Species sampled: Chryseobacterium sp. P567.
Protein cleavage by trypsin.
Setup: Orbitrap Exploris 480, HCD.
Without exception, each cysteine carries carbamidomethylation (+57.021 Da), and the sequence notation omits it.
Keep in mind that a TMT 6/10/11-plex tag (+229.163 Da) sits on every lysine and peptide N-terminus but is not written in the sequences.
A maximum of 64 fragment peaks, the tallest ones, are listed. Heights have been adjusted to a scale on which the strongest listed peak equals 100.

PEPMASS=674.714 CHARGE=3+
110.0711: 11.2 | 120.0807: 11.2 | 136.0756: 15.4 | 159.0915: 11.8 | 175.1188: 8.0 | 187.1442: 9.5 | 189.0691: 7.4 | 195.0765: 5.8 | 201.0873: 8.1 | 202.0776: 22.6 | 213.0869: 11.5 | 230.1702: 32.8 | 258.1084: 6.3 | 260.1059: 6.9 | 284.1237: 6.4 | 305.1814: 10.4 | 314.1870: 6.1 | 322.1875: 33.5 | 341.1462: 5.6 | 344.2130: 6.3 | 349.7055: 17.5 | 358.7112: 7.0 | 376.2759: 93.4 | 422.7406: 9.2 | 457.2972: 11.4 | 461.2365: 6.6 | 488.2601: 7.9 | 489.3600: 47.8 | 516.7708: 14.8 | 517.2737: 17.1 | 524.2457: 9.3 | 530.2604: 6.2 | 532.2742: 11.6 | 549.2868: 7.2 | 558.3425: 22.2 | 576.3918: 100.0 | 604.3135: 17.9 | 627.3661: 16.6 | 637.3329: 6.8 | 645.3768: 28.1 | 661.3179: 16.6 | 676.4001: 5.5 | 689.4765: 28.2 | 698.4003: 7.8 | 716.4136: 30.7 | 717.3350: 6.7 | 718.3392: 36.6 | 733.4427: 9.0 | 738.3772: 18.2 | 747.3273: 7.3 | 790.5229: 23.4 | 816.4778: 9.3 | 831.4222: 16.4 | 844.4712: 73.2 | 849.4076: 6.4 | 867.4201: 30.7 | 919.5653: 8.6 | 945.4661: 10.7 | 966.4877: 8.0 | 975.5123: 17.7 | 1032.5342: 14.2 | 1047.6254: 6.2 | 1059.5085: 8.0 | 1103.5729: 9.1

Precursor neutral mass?
The calculation (m/z − 1.00728) × 3 returns 2021.120 Da.

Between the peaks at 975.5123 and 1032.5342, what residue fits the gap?
Taking the difference yields 57.0219, in agreement with glycine (G), residue mass 57.0215.

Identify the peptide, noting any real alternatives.
#1 NLTSAQMGAETLSIK - 99%

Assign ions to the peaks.
189.0691 is internal MG; 201.0873 is internal AE; 230.1702 is whole tag; 258.1084 is internal GAE; 260.1059 is internal QM; 344.2130 is b1; 376.2759 is y1; 457.2972 is b2; 489.3600 is y2; 558.3425 is b3; 576.3918 is y3; 627.3661 is b4-H2O; 645.3768 is b4; 689.4765 is y4; 698.4003 is b5-H2O; 716.4136 is b5; 790.5229 is y5; 816.4778 is a6; 844.4712 is b6; 919.5653 is y6; 975.5123 is b7; 1032.5342 is b8; 1047.6254 is y8; 1103.5729 is b9

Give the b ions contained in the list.
b1, b2, b3, b4, b5, b6, b7, b8 and b9.

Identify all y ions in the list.
y1, y2, y3, y4, y5, y6 and y8.

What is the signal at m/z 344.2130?
The signal at m/z 344.2130 is annotated b1: the first residue (N), charge 1+.